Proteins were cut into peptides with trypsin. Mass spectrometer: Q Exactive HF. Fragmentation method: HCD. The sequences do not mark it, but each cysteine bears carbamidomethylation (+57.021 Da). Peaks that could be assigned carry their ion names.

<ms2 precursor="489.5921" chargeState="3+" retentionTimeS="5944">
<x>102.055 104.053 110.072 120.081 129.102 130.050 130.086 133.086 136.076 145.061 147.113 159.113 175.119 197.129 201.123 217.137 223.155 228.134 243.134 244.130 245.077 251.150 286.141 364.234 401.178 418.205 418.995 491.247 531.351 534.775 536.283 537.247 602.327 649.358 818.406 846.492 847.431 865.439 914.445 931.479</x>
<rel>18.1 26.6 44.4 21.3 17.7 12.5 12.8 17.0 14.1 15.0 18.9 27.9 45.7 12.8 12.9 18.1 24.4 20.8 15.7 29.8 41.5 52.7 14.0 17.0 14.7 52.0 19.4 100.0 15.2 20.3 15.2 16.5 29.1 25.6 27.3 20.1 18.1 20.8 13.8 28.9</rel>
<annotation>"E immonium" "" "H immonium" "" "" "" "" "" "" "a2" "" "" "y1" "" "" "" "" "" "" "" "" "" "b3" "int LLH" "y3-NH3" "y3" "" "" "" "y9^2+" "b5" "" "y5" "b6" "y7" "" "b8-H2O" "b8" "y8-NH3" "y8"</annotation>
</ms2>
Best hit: DGLLHISEIANER [very high]
Elemental formula: C62H103N19O22
Matched intensity: 42%
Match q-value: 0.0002